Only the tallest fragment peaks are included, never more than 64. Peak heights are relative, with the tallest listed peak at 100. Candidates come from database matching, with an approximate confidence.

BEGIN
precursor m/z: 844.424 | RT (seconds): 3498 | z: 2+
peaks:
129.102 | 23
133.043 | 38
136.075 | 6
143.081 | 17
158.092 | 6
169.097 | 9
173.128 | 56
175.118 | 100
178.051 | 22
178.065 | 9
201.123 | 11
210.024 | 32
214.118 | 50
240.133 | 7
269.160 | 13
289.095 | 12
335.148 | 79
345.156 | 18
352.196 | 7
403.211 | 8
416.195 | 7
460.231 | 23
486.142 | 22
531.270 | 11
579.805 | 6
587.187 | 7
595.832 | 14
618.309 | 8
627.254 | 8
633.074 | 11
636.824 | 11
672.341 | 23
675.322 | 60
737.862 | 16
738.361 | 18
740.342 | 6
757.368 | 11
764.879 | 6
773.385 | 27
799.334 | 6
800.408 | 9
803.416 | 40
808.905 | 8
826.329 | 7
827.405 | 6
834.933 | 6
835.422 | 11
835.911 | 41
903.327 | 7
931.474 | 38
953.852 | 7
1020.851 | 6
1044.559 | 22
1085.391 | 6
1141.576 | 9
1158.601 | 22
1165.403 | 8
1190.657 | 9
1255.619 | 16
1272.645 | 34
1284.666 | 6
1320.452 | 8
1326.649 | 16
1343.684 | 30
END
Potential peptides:
1) AAAMANNLQKGSAGPMR - near certain, 99%
PTMs: none; Explained intensity: 60%; Bonds covered: 14 of 16; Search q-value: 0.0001; Residues whose order the peaks leave open: G11-S12, P15-M16
Assigned peaks:
y1: 175.118
y3: 403.211
y4: 460.231
y5: 531.270
y7: 675.322
y8: 803.416
y9: 931.474
y10: 1044.559
y11: 1158.601
y11++: 579.805
y12: 1272.645
y12++: 636.824
y13: 1343.684
y13++: 672.341
y14++: 737.862
y15++: 773.385
y16++: 808.905
b2: 143.081
b3: 214.118
b4: 345.156
b5: 416.195
b8: 757.368
y1-NH3: 158.092
y11-NH3: 1141.576
y12-NH3: 1255.619
y13-NH3: 1326.649
b7-NH3: 627.254
b8-NH3: 740.342
parent-H2O++: 835.422
parent-NH3++: 835.911
y14++ isotope: 738.361

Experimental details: The study's record names Homo sapiens and Mus musculus. Protease used: trypsin. Instrument: Q Exactive.